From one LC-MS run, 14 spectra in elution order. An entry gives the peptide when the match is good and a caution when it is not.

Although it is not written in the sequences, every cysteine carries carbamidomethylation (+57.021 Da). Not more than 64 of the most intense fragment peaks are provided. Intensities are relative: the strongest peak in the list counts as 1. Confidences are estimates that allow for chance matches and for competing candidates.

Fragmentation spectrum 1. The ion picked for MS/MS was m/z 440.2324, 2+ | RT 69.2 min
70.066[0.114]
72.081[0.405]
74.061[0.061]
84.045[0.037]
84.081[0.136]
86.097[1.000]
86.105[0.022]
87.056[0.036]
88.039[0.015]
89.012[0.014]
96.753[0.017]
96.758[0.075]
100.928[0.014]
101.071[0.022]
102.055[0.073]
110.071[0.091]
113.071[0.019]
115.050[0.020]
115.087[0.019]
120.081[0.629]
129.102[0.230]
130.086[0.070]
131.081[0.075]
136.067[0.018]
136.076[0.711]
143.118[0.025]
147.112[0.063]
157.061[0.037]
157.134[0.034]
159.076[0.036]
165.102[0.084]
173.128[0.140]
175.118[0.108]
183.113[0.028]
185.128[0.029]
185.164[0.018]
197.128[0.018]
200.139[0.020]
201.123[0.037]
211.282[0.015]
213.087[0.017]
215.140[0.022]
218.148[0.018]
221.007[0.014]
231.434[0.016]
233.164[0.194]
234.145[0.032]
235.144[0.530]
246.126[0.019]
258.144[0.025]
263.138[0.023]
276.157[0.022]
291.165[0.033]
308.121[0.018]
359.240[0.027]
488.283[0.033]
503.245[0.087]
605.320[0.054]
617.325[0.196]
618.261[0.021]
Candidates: no confident match

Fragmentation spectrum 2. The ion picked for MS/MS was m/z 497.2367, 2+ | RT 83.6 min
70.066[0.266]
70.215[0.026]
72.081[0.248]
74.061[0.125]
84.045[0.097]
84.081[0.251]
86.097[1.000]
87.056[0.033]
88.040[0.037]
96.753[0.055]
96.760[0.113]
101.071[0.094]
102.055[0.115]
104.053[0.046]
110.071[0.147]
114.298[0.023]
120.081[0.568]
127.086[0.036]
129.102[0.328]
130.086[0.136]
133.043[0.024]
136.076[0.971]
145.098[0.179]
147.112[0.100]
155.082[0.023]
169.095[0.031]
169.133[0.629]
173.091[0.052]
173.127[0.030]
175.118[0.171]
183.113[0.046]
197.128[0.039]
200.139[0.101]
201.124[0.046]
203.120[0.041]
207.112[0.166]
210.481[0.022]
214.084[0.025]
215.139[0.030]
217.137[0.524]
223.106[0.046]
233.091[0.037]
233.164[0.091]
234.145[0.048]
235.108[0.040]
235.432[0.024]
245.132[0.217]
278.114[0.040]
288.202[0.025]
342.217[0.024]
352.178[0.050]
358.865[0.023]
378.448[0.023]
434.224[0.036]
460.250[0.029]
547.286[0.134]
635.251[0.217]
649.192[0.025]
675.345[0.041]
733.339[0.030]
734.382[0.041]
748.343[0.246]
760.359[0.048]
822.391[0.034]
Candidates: no reliable match

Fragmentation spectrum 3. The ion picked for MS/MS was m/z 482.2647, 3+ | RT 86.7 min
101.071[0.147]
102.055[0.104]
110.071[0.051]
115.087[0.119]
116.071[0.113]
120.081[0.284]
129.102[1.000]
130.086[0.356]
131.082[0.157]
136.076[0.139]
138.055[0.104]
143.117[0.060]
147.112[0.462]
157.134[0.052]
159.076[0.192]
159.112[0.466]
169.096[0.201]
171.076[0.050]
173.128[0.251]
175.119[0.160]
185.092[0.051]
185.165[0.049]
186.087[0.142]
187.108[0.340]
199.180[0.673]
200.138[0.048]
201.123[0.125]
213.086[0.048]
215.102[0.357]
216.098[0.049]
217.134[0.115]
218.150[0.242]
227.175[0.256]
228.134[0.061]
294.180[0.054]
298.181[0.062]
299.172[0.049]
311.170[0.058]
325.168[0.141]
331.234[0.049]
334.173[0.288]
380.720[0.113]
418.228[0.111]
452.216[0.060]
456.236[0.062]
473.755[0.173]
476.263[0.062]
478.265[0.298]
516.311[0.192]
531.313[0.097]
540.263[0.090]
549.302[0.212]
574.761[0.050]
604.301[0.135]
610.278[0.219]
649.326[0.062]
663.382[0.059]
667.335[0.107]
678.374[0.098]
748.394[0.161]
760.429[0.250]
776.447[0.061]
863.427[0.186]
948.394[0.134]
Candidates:
* ESKKPDPFANLAK (95%)
Ions assigned: y(1) at 147.112, y(2) at 218.150, y(3) at 331.234, y(5) at 516.311, y(6) at 663.382, y(7) at 760.429, y(7)^2+ at 380.720, y(1)-H2O at 129.102, y(1)-NH3 at 130.086, y(2)-H2O at 200.138, y(2)-NH3 at 201.123, b(4)-NH3 at 456.236, b(4)-H2O^2+ at 228.134, b(6)-H2O at 667.335, b(6)-H2O^2+ at 334.173, a(1) at 102.055, parent-H2O^3+ at 476.263, internal ANL at 299.172, immonium F at 120.081

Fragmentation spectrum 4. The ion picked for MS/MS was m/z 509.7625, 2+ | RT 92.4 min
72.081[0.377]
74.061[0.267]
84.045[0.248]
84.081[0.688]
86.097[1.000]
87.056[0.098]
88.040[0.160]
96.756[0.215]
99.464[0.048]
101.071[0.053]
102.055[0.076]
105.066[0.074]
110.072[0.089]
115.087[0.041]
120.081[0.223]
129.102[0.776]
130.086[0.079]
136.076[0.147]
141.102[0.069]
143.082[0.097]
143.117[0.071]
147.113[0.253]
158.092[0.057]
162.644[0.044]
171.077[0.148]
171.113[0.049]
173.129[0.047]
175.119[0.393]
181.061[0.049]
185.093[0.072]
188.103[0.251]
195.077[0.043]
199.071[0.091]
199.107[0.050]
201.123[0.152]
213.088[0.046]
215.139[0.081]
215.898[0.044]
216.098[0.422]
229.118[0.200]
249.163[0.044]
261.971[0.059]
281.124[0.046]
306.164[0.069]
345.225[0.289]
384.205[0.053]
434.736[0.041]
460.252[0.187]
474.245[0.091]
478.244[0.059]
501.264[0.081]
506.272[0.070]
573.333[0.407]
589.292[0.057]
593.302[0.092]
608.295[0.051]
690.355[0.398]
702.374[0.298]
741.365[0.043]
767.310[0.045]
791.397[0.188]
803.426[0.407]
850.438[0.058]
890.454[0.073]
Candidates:
* NTTELDGLR (95%)
Ions assigned: y(1) at 175.119, y(3) at 345.225, y(4) at 460.252, y(5) at 573.333, y(6) at 702.374, y(7) at 803.426, b(2) at 216.098, y(1)-NH3 at 158.092, b(2)-NH3 at 199.071, a(1) at 87.056, a(2) at 188.103, immonium T at 74.061, immonium E-H2O at 84.045, immonium L/I at 86.097, immonium D at 88.040, immonium E at 102.055

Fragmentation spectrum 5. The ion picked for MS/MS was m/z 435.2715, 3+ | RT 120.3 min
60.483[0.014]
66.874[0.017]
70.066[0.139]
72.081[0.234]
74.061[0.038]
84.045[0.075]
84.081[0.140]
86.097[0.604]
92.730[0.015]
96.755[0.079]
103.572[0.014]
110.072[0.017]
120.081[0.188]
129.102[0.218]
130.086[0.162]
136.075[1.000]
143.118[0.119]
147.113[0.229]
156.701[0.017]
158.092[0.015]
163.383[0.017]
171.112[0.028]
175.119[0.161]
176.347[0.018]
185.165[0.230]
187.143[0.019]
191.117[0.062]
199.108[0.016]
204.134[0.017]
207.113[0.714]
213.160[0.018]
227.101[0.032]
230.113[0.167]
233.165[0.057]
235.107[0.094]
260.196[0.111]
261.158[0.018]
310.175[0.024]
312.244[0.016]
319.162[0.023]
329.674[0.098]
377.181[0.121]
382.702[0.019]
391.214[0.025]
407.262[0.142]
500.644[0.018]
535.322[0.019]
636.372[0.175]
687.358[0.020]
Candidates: unidentified

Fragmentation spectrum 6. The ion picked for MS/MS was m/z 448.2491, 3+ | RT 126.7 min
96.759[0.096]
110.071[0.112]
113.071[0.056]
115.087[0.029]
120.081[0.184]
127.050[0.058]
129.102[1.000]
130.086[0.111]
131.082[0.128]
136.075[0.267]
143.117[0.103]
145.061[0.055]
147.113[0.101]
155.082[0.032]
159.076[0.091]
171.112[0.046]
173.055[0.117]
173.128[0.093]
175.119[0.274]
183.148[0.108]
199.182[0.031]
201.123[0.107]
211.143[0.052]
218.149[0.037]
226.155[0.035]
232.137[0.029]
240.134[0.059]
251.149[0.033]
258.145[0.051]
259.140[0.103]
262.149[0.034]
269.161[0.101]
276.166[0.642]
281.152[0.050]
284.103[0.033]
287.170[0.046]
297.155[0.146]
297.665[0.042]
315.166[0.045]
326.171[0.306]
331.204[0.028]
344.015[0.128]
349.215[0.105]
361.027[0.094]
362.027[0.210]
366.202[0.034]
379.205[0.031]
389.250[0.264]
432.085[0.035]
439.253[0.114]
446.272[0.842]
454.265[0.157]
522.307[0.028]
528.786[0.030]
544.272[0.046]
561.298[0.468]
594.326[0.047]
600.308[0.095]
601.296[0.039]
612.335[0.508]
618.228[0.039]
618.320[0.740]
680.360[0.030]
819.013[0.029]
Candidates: unassigned

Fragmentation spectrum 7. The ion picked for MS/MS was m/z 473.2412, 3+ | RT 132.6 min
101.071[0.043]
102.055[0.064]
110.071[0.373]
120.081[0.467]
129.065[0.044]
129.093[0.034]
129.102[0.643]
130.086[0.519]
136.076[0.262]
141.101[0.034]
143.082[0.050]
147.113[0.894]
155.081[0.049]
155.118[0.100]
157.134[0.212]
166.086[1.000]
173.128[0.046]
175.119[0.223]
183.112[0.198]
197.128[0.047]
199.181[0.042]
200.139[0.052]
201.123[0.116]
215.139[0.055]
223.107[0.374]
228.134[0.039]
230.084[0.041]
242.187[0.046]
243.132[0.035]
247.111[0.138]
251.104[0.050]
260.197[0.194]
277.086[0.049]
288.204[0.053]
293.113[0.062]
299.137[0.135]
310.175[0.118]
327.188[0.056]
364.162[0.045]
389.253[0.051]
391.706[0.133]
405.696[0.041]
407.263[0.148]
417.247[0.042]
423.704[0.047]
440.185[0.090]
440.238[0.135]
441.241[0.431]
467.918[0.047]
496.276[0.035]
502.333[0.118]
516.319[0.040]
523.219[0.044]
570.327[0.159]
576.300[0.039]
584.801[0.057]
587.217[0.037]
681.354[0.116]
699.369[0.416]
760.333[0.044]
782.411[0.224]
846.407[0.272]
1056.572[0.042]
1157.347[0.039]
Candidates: no confident match

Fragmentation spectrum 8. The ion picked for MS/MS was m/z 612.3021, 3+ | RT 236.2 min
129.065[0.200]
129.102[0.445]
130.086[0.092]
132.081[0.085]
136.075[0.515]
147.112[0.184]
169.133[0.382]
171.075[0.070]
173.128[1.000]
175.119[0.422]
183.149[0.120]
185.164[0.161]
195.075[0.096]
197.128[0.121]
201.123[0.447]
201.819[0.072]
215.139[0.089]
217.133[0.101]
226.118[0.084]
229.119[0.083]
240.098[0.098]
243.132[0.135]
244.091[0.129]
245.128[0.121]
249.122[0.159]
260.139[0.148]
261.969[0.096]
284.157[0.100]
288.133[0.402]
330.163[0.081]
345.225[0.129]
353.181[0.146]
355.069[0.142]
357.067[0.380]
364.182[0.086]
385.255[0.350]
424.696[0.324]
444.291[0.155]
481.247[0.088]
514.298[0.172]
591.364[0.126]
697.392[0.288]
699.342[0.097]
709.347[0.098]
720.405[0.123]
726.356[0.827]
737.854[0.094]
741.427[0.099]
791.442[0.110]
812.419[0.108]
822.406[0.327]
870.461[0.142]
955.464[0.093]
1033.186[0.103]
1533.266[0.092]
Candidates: none found

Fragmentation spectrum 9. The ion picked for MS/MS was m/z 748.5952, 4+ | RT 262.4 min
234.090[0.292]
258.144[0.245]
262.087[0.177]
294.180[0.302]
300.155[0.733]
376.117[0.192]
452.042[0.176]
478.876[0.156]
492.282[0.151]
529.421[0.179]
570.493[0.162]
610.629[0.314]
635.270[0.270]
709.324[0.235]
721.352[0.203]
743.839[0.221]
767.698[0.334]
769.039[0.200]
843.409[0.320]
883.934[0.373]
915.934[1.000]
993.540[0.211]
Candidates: no reliable match

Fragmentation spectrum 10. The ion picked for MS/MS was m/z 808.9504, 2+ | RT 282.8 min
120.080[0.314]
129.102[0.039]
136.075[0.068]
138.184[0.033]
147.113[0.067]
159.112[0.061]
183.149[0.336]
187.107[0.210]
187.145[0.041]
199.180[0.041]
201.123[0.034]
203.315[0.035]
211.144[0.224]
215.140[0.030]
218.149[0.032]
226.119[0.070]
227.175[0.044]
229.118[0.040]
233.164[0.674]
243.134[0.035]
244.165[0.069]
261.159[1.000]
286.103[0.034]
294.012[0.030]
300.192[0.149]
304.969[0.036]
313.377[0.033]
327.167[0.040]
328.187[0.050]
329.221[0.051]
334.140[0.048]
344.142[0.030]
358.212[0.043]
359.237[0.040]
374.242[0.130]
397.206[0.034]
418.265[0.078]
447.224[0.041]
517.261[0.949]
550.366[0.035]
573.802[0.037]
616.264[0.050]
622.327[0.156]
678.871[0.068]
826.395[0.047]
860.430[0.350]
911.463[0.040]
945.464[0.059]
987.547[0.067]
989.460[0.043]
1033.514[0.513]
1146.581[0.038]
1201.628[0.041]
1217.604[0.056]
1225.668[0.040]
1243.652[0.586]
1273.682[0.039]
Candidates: unidentified

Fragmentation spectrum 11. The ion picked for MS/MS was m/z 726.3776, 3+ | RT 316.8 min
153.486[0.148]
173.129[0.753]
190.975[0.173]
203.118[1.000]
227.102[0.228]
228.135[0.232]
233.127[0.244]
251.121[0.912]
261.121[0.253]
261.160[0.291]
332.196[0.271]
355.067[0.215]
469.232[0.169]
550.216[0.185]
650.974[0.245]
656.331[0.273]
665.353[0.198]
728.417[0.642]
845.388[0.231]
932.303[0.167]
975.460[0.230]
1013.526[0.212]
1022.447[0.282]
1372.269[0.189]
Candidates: no confident match

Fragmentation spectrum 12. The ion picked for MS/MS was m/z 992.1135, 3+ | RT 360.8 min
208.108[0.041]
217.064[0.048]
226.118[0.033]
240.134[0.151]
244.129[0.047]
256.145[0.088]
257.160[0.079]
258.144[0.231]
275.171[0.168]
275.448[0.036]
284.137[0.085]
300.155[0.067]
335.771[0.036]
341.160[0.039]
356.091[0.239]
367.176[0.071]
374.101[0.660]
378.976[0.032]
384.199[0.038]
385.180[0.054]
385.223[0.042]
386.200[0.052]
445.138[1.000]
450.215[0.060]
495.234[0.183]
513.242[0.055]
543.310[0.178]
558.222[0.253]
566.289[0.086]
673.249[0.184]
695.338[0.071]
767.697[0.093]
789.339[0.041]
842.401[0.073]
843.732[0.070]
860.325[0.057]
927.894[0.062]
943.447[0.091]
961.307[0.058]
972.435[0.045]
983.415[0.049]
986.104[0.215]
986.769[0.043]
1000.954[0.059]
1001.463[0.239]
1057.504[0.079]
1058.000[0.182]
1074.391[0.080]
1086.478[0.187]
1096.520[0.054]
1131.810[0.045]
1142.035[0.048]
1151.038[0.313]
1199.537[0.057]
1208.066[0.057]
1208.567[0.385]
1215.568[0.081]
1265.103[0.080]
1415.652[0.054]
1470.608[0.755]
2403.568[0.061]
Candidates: none found

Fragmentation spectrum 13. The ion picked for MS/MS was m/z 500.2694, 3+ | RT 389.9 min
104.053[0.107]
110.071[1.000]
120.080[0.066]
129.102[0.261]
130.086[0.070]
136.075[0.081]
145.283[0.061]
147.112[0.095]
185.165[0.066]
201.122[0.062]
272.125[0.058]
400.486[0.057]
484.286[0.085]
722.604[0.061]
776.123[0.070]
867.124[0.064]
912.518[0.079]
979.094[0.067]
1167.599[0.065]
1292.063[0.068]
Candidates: none found

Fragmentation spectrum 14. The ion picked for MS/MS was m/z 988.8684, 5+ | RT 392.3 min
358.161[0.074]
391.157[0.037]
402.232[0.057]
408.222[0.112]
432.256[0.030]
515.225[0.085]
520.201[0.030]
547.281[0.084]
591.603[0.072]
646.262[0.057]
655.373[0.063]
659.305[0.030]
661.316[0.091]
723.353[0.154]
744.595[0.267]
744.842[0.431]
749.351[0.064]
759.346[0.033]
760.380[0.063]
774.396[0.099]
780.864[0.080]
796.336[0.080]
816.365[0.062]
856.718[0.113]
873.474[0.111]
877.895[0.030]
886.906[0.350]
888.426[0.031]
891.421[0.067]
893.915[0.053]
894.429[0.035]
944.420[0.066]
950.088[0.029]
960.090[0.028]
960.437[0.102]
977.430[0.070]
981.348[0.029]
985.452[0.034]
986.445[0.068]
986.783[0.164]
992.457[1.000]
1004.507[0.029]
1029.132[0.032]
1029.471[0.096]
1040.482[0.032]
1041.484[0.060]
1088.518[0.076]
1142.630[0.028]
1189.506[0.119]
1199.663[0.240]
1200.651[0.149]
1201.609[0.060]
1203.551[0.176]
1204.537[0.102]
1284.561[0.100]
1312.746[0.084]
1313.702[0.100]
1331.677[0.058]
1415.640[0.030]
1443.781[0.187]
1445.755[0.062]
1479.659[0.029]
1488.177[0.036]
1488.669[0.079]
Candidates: unidentified

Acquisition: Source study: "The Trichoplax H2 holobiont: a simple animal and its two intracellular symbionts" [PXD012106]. Sample organism: Trichoplax sp. H2. The sample: material: whole animals. The sample was digested using trypsin. Mass spectrometer: Q Exactive. Fragmentation method: HCD.